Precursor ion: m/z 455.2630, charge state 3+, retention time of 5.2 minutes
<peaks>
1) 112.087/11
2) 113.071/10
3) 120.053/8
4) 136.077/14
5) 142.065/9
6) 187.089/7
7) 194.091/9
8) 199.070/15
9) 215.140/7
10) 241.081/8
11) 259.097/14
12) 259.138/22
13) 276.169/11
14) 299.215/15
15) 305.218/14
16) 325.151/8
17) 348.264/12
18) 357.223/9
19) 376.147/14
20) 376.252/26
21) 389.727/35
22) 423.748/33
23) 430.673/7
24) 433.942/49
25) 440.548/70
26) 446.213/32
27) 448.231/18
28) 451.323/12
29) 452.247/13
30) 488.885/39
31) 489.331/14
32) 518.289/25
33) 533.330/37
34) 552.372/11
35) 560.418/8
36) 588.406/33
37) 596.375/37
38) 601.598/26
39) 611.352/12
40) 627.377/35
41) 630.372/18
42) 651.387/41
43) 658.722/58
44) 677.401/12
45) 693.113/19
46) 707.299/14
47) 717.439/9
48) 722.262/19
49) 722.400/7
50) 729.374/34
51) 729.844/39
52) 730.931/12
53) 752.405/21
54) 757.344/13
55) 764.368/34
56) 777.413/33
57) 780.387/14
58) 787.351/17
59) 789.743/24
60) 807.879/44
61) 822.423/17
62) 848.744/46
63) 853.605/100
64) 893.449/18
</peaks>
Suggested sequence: (+304.21)-ALVEEEITR (probable, 90%)
Chemical formula: C53[13C]7H103N13[15N]2O20 | Precursor mass error: -0.6 ppm | Cleavages seen: 6 of 8 | Source protein: Cyclin-G-associated kinase (GAK, O14976) | Taxon: Homo sapiens | Neutral mass: 1362.767 Da
Interpreted peaks:
| m/z | ion |
|---|---|
| 112.087 | immonium R-NH3 |
| 259.138 | y2-NH3 |
| 276.169 | y2 |
| 376.252 | b1 |
| 489.331 | b2 |
| 518.289 | y4 |
| 560.418 | a3 |
| 588.406 | b3 |
| 717.439 | b4 |

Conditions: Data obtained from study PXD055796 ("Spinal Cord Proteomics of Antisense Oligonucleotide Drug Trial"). The sample was prepared from Homo sapiens. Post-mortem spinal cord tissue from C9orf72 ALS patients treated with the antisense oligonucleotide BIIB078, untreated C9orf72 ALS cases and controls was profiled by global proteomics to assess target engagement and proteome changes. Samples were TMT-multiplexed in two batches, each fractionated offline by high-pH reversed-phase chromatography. Sample details: run type: fraction series; material: spinal cord tissue; extract: high-pH reversed-phase peptide fraction; fraction: 43. The proteins underwent trypsin digestion. The measurements used Orbitrap Astral as the mass spectrometer and HCD for fragmentation.